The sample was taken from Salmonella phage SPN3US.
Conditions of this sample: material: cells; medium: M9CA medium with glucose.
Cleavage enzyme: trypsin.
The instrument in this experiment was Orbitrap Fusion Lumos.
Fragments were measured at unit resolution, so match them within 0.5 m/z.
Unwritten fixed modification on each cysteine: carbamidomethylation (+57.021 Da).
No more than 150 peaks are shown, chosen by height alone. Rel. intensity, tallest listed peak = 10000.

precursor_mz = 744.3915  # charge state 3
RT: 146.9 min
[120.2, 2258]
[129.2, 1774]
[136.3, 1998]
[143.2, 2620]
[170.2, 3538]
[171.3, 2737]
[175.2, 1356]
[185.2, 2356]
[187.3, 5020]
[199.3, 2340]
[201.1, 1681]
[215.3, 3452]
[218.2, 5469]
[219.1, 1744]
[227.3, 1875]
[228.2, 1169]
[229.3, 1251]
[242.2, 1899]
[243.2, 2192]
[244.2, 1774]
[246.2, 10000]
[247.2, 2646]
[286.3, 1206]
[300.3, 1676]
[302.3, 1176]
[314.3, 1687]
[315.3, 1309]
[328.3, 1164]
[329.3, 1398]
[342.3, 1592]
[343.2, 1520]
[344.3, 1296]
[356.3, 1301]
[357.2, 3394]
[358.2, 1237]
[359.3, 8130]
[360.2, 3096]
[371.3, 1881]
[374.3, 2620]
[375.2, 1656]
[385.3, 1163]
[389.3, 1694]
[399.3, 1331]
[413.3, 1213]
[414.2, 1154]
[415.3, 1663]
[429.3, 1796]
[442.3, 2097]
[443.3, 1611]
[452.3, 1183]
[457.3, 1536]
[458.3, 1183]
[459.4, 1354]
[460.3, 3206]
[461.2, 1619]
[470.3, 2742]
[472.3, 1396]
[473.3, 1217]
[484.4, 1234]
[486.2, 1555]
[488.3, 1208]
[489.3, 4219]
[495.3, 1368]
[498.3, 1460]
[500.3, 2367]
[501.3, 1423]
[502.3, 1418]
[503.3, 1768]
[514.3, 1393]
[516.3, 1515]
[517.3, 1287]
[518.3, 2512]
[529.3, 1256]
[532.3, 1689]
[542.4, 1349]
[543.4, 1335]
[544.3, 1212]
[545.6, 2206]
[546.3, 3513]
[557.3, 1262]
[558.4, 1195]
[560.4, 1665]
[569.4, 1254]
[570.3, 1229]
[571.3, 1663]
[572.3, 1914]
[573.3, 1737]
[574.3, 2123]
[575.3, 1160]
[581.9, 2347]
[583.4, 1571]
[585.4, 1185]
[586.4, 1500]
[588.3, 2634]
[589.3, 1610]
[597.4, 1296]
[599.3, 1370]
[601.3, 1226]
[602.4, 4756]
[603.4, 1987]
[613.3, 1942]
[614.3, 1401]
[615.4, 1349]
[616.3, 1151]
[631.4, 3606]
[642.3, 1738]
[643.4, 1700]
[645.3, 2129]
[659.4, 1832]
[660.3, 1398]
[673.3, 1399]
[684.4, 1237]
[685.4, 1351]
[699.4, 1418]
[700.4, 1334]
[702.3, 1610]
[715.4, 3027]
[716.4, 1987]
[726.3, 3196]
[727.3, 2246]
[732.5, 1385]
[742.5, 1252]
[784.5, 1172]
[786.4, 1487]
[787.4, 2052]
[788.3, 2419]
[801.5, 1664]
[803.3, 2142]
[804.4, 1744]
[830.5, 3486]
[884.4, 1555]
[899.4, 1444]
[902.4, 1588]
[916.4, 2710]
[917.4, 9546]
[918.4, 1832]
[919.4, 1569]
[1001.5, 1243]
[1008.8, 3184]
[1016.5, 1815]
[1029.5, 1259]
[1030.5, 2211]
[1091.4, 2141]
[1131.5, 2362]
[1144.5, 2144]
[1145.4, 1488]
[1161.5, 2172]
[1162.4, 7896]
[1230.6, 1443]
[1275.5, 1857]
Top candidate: AVADILTSMVVDVSDLLDQAR - near certain, 99%
PTMs: none; Calculated monoisotopic mass: 2230.1515 Da; Share of listed intensity explained: 22%; Neutral mass: 2230.153 Da; Specificity: one end was not made by the enzyme
Annotation: 175.2 y1 | 246.2 y2 | 374.3 y3 | 489.3 y4 | 602.4 y5 | 715.4 y6 | 830.5 y7 | 917.4 y8 | 1016.5 y9 | 1131.5 y10 | 1230.6 y11 | 242.2 b3 | 357.2 b4 | 470.3 b5 | 583.4 b6 | 684.4 b7 | 902.4 b9 | 1001.5 b10 | 472.3 y4-NH3 | 452.3 b5-H2O | 143.2 a2 | 603.4 y5 M+1 | 918.4 y8 M+1